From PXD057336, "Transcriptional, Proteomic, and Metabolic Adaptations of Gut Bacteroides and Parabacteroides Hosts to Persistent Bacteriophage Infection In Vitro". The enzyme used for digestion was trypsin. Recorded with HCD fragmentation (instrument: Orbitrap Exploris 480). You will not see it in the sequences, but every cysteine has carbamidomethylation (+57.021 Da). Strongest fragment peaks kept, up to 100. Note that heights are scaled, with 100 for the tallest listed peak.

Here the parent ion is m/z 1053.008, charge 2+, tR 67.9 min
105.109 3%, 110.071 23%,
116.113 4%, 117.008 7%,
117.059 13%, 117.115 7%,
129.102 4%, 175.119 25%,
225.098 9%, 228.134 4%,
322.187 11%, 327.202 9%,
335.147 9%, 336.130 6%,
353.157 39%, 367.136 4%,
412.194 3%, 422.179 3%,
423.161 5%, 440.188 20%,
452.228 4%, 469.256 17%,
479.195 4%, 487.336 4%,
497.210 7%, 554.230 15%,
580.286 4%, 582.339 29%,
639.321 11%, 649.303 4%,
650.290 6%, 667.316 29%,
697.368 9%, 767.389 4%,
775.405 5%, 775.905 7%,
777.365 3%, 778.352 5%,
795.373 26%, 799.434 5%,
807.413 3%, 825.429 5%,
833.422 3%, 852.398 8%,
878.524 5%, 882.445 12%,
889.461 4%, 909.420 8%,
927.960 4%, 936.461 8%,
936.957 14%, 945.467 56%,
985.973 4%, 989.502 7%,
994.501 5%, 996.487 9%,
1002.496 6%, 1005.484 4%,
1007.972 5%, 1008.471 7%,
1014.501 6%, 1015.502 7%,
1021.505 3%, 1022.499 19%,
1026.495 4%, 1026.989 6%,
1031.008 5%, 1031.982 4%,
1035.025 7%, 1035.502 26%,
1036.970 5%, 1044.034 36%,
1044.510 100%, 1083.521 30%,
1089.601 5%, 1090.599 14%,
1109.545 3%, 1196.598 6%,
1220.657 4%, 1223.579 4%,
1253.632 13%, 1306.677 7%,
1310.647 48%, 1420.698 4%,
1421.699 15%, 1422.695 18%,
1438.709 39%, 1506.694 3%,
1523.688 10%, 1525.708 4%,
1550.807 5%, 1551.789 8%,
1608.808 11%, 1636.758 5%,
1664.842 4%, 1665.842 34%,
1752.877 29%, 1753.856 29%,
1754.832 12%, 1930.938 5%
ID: TNHSGGIQGGISNGQDIFFR (confidence 0.99)
PTMs: none
Theoretical neutral mass: 2104.0086 Da
Share of listed intensity explained: 71%
Bond coverage: 19 of 19
From protein: Chorismate synthase (aroC, A0A6N2RBV6)
Residues: 276-295
Observed mass: 2104.001 Da
Annotation:
| m/z | ion |
|---|---|
| 110.071 | Imm-H |
| 175.119 | y1 |
| 225.098 | int. HS |
| 228.134 | int. GGI |
| 322.187 | y2 |
| 335.147 | b3-H2O |
| 336.130 | b3-NH3 |
| 353.157 | b3 |
| 412.194 | a4 |
| 422.179 | b4-H2O |
| 423.161 | b4-NH3 |
| 440.188 | b4 |
| 452.228 | y3-NH3 |
| 469.256 | y3 |
| 479.195 | b5-H2O |
| 497.210 | b5 |
| 554.230 | b6 |
| 582.339 | y4 |
| 639.321 | a7 |
| 649.303 | b7-H2O |
| 650.290 | b7-NH3 |
| 667.316 | b7 |
| 697.368 | y5 |
| 767.389 | y14-H2O 2+ |
| 777.365 | b8-H2O |
| 778.352 | b8-NH3 |
| 795.373 | b8 |
| 807.413 | y6-H2O |
| 825.429 | y6 |
| 833.422 | y16 2+ |
| 852.398 | b9 |
| 882.445 | y7 |
| 909.420 | b10 |
| 936.461 | y18-H2O 2+ |
| 936.957 | y18-NH3 2+ |
| 945.467 | y18 2+ |
| 994.501 | a11 |
| 996.487 | y8 |
| 1002.496 | y19 2+ |
| 1005.484 | b11-NH3 |
| 1022.499 | b11 |
| 1044.510 | p-NH3 2+ |
| 1083.521 | y9 |
| 1109.545 | b12 |
| 1196.598 | y10 |
| 1223.579 | b13 |
| 1253.632 | y11 |
| 1310.647 | y12 |
| 1420.698 | y13-H2O |
| 1438.709 | y13 |
| 1523.688 | b16 |
| 1551.789 | y14 |
| 1608.808 | y15 |
| 1636.758 | b17 |
| 1665.842 | y16 |
| 1752.877 | y17 |